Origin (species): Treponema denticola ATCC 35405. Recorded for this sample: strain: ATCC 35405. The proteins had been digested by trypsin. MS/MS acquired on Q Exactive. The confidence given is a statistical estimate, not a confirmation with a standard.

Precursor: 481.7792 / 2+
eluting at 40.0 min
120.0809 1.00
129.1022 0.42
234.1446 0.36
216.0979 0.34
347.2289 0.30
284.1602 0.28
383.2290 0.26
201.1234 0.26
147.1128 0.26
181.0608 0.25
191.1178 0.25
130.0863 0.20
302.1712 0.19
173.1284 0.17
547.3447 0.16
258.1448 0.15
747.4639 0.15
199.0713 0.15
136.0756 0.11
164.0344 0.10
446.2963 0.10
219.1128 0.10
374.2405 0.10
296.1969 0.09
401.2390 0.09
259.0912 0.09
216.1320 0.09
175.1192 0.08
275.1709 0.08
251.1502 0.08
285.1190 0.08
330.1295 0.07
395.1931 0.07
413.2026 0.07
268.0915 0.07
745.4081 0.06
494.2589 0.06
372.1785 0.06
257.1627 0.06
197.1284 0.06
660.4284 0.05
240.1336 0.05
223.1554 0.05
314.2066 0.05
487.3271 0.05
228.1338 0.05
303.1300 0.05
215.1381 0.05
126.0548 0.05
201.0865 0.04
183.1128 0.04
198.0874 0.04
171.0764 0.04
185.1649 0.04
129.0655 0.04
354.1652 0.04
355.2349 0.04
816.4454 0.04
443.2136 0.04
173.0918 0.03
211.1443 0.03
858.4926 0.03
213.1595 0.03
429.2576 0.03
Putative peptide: SQSLTVLSK
Posterior probability: 0.99
PTMs: none | Theoretical neutral mass: 961.5444 Da | Precursor error: -0.6 ppm | Matched intensity: 45% | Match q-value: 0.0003 | Taxon: Treponema denticola | Precursor neutral mass: 961.544 Da | Residues the ladder does not order: S1-Q2
Interpreted peaks: 129.1022 y1-H2O | 130.0863 y1-NH3 | 147.1128 y1 | 198.0874 b2-H2O | 199.0713 b2-NH3 | 215.1381 y4-NH3²⁺ | 216.0979 b2 | 216.1320 y2-H2O | 234.1446 y2 | 284.1602 internal SLT-H2O | 285.1190 b3-H2O | 296.1969 internal LTV-H2O | 302.1712 internal SLT | 303.1300 b3 | 314.2066 internal LTV | 347.2289 y3 | 401.2390 internal SLTV | 429.2576 y8-H2O²⁺ | 446.2963 y4 | 547.3447 y5 | 660.4284 y6 | 747.4639 y7 | 816.4454 b8 | 858.4926 y8-NH3